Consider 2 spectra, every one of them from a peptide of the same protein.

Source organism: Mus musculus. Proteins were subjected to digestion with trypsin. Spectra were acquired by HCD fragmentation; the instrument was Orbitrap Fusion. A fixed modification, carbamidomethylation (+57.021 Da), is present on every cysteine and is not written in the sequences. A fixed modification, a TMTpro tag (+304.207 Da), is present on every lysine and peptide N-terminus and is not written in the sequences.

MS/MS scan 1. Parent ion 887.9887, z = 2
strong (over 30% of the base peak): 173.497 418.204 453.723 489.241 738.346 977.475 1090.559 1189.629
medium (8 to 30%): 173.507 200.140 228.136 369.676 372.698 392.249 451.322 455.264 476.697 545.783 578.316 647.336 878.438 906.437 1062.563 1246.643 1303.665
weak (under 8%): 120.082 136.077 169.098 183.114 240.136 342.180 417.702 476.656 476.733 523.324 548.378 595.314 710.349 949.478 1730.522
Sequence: SGECPAALVGGINLL, 0.99
What each peak is: internal GGI = 228.136 | internal PAA = 240.136 | internal GGIN = 342.180 | b(1) = 392.249 | b(3) = 578.316 | a(4) = 710.349 | b(4) = 738.346 | a(6) = 878.438 | b(6) = 906.437 | a(7) = 949.478 | b(7) = 977.475 | a(8) = 1062.563 | b(8) = 1090.559 | b(9) = 1189.629 | b(10) = 1246.643 | b(11) = 1303.665

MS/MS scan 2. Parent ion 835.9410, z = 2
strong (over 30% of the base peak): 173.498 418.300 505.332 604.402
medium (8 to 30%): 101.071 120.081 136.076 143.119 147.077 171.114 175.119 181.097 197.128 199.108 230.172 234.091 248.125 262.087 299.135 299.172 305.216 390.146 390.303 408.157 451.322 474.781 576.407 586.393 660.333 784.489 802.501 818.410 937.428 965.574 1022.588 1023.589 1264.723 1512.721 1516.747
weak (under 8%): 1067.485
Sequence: LSVPTYGLQCTQ, 0.99
What each peak is: imm. Q = 101.071 | imm. Y = 136.076 | internal GL-CO = 143.119 | y(1) = 147.077 | internal GL = 171.114 | internal PT-H2O = 181.097 | internal VP = 197.128 | internal PT = 199.108 | internal CT-CO = 234.091 | y(2) = 248.125 | internal CT = 262.087 | internal GLQ = 299.172 | whole tag = 305.216 | y(3)-H2O = 390.146 | a(1) = 390.303 | y(3) = 408.157 | b(1) = 418.300 | b(2) = 505.332 | a(3) = 576.407 | b(3)-H2O = 586.393 | b(3) = 604.402 | internal PTYGLQ = 660.333 | b(5)-H2O = 784.489 | b(5) = 802.501 | b(6) = 965.574 | b(7) = 1022.588 | b(7) M+1 = 1023.589 | y(9) = 1067.485

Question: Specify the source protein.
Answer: Fatty acid synthase (Fasn, P19096).